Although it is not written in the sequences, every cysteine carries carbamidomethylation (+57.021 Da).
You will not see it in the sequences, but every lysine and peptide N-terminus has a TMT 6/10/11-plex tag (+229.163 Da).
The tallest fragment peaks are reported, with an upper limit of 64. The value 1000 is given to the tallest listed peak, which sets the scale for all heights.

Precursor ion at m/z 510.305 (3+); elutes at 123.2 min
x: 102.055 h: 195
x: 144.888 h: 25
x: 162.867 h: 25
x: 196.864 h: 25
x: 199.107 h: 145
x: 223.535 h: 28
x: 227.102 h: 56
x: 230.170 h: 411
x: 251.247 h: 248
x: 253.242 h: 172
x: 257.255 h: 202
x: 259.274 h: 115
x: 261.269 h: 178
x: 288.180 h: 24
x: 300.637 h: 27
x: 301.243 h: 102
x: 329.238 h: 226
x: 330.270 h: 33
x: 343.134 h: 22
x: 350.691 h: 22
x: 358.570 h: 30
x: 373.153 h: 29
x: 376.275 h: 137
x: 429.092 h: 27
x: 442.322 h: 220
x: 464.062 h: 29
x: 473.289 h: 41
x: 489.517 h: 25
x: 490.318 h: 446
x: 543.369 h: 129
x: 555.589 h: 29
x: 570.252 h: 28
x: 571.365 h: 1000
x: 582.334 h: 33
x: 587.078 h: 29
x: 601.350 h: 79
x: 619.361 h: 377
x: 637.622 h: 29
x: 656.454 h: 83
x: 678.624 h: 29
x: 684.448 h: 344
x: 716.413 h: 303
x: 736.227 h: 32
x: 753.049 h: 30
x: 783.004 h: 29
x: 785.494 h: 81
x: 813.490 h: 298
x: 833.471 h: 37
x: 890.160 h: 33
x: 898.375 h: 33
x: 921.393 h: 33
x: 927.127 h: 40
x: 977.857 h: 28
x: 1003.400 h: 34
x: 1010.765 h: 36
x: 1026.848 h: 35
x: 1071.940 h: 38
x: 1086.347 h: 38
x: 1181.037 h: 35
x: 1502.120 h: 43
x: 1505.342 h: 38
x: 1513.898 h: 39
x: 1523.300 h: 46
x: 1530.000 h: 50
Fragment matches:
m/z 376.275: y1
m/z 490.318: y2
m/z 619.361: y3
m/z 716.413: y4
m/z 329.238: b1
m/z 442.322: b2
m/z 571.365: b3
m/z 684.448: b4
m/z 813.490: b5
m/z 473.289: y2-NH3
m/z 601.350: y3-H2O
m/z 301.243: a1
m/z 543.369: a3
m/z 656.454: a4
m/z 785.494: a5
m/z 199.107: int(EP-CO)
m/z 227.102: int(EP)
m/z 102.055: E immonium
m/z 230.170: tag ion
Interpretation: VLELEPENK, probability 0.99
Mods: only the fixed ones
Chemical formula: C63[13C]8H119N13[15N]2O21
Theoretical neutral mass: 1527.8914 Da
Intensity explained: 68%
Bond coverage: 8 of 8
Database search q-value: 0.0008
Protein: FK506-binding protein 4/5 (MGAL_10B038088, A0A8B6G5C9)
Residues: 40-48
Observed mass: 1527.893 Da
Order not fixed by the main ion series: none

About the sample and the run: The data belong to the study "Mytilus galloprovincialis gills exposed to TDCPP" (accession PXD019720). Sample source (organism): Mytilus galloprovincialis. The sample: run type: fraction series; material: gills; mixed conditions: control, solvent control (acetone) and TDCPP 10 µg/L at 7 and 28 days; extract: high pH reversed-phase peptide fraction; fraction: fraction 3. Proteins were digested with trypsin. Spectra from LTQ Orbitrap Elite.